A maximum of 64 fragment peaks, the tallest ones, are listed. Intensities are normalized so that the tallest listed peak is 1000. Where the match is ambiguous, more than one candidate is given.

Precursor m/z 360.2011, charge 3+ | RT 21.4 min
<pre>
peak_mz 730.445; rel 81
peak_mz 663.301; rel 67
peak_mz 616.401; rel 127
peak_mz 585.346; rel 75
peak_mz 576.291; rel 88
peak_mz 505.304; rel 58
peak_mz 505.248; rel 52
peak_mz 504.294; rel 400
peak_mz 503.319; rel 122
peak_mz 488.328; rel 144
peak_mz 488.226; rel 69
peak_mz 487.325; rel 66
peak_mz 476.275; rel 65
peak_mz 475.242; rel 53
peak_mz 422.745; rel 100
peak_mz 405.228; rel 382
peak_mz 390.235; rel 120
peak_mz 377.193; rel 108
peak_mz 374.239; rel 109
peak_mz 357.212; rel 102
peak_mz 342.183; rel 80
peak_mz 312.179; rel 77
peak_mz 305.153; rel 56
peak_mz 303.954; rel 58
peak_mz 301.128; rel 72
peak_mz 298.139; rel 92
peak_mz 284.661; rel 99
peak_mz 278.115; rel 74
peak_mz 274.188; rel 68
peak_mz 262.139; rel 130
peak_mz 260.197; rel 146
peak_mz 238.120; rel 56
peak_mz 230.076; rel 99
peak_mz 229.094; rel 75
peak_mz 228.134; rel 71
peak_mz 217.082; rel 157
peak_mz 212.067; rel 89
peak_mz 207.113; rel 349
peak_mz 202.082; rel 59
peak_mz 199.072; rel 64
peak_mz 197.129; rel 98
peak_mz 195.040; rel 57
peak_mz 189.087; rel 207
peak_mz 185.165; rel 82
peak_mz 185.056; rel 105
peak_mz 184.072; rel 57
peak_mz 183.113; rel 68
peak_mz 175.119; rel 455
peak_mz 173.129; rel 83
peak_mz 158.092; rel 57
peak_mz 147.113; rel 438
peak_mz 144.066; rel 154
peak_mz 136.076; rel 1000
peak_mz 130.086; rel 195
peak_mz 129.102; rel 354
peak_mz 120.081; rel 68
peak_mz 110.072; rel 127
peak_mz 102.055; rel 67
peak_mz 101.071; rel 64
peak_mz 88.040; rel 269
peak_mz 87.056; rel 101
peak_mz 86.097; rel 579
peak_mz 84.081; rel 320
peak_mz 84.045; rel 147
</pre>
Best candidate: AYNNLIKDK
Confidence in the match: secure
Modified residues: none
Formula: C48H79N13O15
Calculated mass: 1077.5819 Da
Matched intensity: 46%
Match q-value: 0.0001
Species: Mus musculus
Measured neutral mass: 1077.581 Da
Residues the ladder does not order: A1-Y2
Identified fragments: imm K-NH3 (84.081) | imm L/I (86.097) | imm N (87.056) | imm D (88.040) | y_1-H2O+ (129.102) | y_1-NH3+ (130.086) | imm Y (136.076) | y_1+ (147.113) | a_2+ (207.113) | y_2+ (262.139) | y_6-NH3++ (357.212) | y_3+ (390.235) | y_7++ (422.745) | y_4+ (503.319) | y_5+ (616.401) | y_6+ (730.445)

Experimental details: The biological material was derived from Mus musculus. The study examines brain proteome changes in a creatine transporter (Slc6a8) knockout mouse model of creatine transporter deficiency and the effect of intranasal dodecyl creatine ester treatment. Label-free proteomics was done on cortex, hippocampus, cerebellum, brain stem and muscle from wild-type, vehicle-treated knockout and treated knockout mice (8 per group). This run set holds vehicle-treated knockout and wild-type mice. Proteins were subjected to digestion with trypsin. Instrument: Q Exactive HF; fragmentation: HCD.